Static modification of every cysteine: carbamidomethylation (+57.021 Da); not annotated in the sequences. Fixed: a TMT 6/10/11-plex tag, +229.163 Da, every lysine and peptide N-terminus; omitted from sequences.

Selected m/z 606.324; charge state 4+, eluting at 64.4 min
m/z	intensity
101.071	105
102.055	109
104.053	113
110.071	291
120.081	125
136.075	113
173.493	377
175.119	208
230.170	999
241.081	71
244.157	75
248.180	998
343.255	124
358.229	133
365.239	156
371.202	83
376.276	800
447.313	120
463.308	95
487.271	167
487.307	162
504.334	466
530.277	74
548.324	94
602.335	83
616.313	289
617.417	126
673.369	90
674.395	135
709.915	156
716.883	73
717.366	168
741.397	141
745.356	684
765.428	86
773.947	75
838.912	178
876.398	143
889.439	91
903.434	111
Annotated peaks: 376.276 y1 | 504.334 y2 | 617.417 y3 | 674.395 y7²⁺ | 709.915 y8²⁺ | 773.947 y9²⁺ | 358.229 b1 | 487.271 b2 | 616.313 b3 | 745.356 b4 | 876.398 b5 | 716.883 b8²⁺ | 838.912 b10²⁺ | 903.434 b11²⁺ | 487.307 y2-NH3 | 244.157 y2-NH3²⁺ | 765.428 y9-NH3²⁺ | 717.366 a4 | 602.335 KED internal | 673.369 AKED internal | 101.071 imm Q | 102.055 imm E | 104.053 imm M | 230.170 cleaved tag
First choice: QEEEMQAKEDELQK
Est. probability: 0.99
PTMs: only the fixed ones; Theoretical neutral mass: 2421.2666 Da; Neutral mass: 2421.267 Da; Order not shown by the fragments: E9-D10

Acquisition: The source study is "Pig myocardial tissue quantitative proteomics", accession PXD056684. This one is from Sus scrofa domesticus. The enzyme used for digestion was trypsin. Recorded with HCD fragmentation (instrument: Orbitrap Fusion).